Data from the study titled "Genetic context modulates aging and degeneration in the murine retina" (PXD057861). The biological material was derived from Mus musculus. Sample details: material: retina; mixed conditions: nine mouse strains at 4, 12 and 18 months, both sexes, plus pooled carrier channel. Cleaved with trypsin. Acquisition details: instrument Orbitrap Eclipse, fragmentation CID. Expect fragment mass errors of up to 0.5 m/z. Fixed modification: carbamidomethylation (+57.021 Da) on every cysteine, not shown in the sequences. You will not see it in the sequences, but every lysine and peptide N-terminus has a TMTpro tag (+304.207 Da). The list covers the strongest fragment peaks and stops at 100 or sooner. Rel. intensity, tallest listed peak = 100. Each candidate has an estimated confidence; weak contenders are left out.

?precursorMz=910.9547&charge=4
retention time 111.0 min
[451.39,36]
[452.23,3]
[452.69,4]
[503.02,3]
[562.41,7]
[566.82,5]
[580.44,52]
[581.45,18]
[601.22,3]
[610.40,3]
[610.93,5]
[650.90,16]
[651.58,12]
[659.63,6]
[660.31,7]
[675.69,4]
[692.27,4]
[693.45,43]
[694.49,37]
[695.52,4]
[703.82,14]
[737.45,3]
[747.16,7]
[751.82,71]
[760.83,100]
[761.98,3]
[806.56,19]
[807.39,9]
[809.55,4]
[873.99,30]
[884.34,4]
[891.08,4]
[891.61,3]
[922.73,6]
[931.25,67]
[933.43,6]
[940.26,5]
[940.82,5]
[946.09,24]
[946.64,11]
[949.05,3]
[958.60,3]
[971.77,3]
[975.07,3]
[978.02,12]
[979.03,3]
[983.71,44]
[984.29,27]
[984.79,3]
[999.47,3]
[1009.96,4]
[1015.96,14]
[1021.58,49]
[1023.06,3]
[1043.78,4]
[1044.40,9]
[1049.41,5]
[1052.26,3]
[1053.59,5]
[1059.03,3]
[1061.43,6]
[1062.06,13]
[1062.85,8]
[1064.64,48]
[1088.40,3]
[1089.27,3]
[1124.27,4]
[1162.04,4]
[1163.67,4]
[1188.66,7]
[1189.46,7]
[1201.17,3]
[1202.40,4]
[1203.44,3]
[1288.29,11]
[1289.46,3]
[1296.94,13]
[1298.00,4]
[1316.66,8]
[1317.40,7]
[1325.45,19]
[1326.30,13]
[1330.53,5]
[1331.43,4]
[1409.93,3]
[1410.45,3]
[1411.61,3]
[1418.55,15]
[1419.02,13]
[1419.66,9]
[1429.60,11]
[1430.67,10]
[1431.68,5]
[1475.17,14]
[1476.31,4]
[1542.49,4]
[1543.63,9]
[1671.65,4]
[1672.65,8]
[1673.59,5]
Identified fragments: 451.39 (y1), 452.23 (y1 isotope), 562.41 (y2-H2O), 580.44 (y2), 610.40 (b8++), 650.90 (b9-H2O++), 693.45 (y3), 703.82 (b10++), 760.83 (b11++), 806.56 (y4), 807.39 (y4 isotope), 931.25 (b14++), 1044.40 (b16++), 1124.27 (b17++), 1188.66 (b18++), 1296.94 (b20++), 1325.45 (b21++), 1418.55 (b22++), 1475.17 (b23++)
Call: YLHTALESVSNPEDPECESEGWLLEK
Posterior probability: 99%
PTMs: only the fixed ones
Elemental formula: C148[13C]14H248N34[15N]4O54S
Precursor mass error: -0.1 ppm
Explained intensity: 38%
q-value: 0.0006
Precursor neutral mass: 3639.790 Da
Stretches of unproven order: Y1-S8, V9-S10, P12-D14, P15-E16, S19-E20